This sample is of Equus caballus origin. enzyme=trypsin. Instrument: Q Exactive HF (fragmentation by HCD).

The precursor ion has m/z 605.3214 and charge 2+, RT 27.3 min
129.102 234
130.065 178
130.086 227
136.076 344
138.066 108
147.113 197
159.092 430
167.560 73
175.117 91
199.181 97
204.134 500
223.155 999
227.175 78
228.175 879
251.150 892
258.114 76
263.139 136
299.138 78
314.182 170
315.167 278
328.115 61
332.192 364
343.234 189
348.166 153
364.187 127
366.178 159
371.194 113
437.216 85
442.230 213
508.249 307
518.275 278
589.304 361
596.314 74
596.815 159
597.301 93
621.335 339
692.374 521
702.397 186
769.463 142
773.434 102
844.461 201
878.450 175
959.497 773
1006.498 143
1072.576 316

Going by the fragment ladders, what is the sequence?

For the precursor at m/z 605.3214 in charge state 2+, the neutral mass is 1208.628 Da.

For the y series, read from the C-terminus and start from water plus a proton (19.018):
y1 147.113: +128.095 = K
y2 204.134: +57.021 = G
y3 332.192: +128.058 = Q
y4 518.275: +186.083 = W
y5 589.304: +71.029 = A
y6 702.397: +113.093 = L/I
y7 773.434: +71.037 = A
y8 844.461: +71.027 = A
y9 959.497: +115.036 = D
y10 1072.576: +113.079 = L/I
Remainder from the last y ion to MH+: 137.06 = H

b series, N-terminal end first, starting from the mass of a proton (1.007):
b2 251.150: +250.143 = a gap consistent with H + L/I
b3 366.178: +115.028 = D
b4 437.216: +71.038 = A
b5 508.249: +71.033 = A
b6 621.335: +113.086 = L/I
b7 692.374: +71.039 = A
b8 878.450: +186.076 = W
b9 1006.498: +128.048 = Q
How far from the last b ion to MH+ minus water? 185.13 = a gap consistent with G + K

Record: peptide HLDAAIAWQGK, matched; mass 1208.630 Da, calculated. These steps cannot tell L from I.

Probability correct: 0.99
Assigned peaks:
a2	223.155
b2	251.150
y9	959.497
b7	692.374
y2	204.134
W immonium	159.092
y3	332.192
y5	589.304
b6	621.335
y10	1072.576
b5	508.249
y3-NH3	315.167
y4	518.275
y1-H2O	129.102
y1-NH3	130.086
y8	844.461
y1	147.113
y6	702.397
b8	878.450
y3-H2O	314.182
b3	366.178
prec-NH3++	596.815
b3-H2O	348.166
b9	1006.498
int(LDAA)	371.194
y7	773.434
b4	437.216
prec-H2O++	596.314